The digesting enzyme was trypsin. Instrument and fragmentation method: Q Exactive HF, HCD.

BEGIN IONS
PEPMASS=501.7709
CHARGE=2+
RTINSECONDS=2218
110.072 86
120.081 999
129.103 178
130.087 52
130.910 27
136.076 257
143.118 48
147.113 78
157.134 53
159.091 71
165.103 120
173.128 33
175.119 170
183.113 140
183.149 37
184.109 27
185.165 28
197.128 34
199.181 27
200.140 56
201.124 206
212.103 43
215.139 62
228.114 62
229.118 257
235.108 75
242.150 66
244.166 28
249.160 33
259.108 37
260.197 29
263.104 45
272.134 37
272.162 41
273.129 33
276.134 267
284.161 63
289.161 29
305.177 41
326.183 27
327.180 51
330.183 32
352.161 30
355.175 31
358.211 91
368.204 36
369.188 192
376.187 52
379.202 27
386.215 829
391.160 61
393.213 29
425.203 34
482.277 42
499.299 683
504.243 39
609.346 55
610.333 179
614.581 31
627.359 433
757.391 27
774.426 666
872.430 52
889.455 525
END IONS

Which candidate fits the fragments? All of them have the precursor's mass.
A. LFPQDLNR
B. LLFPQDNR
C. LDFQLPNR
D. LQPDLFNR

The answer is C, LDFQLPNR. b and y ions matched in the spectrum: 4 for A, 3 for B, 10 for C and 4 for D.

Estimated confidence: 99%
Identified fragments: {"120.081": "immonium F", "175.119": "y1", "184.109": "internal PN-CO", "201.124": "a2", "212.103": "internal PN", "229.118": "b2", "235.108": "internal DF-CO", "242.150": "internal QL", "263.104": "internal DF", "272.134": "y2-NH3", "276.134": "internal FQ", "289.161": "y2", "368.204": "y3-H2O", "369.188": "y3-NH3", "376.187": "b3", "379.202": "y6-NH3++", "386.215": "y3", "391.160": "internal DFQ", "482.277": "y4-NH3", "499.299": "y4", "504.243": "b4", "610.333": "y5-NH3", "627.359": "y5", "774.426": "y6", "872.430": "y7-NH3", "889.455": "y7"}